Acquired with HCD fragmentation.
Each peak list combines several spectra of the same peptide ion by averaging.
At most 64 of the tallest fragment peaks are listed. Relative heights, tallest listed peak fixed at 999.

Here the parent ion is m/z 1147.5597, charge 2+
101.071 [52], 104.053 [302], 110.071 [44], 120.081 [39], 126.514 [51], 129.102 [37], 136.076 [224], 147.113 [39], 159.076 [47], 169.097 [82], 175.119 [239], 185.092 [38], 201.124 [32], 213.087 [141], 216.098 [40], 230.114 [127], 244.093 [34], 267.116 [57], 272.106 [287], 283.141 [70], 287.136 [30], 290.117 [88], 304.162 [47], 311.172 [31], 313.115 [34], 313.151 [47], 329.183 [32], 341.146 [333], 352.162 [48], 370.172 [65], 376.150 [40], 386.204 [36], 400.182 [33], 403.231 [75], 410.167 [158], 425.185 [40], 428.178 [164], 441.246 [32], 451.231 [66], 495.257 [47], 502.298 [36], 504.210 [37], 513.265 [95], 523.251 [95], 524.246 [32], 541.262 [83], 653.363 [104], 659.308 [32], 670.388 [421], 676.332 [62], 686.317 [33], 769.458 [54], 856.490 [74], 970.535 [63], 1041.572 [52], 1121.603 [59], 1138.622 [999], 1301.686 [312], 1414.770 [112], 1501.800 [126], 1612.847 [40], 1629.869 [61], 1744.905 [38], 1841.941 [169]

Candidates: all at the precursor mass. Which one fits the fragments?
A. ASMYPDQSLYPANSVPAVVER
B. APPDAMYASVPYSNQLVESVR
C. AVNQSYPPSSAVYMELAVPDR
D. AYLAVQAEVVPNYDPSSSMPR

A, peptide ASMYPDQSLYPANSVPAVVER. Compare the matched b and y ions: 17 for A, 2 for B, 2 for C and 1 for D.

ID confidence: very high
Identified fragments:
* 101.071 = imm. Q
* 104.053 = imm. M
* 136.076 = imm. Y
* 159.076 = b2
* 169.097 = PA internal
* 175.119 = y1
* 185.092 = PD-CO internal
* 201.124 = SL internal
* 213.087 = PD internal
* 216.098 = QS internal
* 244.093 = DQ internal
* 272.106 = b3-H2O
* 283.141 = PAN internal
* 287.136 = y2-NH3
* 290.117 = b3
* 304.162 = y2
* 311.172 = QSL-H2O internal
* 329.183 = QSL internal
* 341.146 = PDQ internal
* 370.172 = PANS internal
* 376.150 = YPD internal
* 386.204 = y3-NH3
* 403.231 = y3
* 428.178 = PDQS internal
* 502.298 = y4
* 504.210 = YPDQ internal
* 541.262 = PDQSL internal
* 653.363 = y6-NH3
* 670.388 = y6
* 769.458 = y7
* 856.490 = y8
* 970.535 = y9
* 1041.572 = y10
* 1121.603 = y11-NH3
* 1138.622 = y11
* 1301.686 = y12
* 1414.770 = y13
* 1501.800 = y14
* 1612.847 = y15-NH3
* 1629.869 = y15
* 1841.941 = y17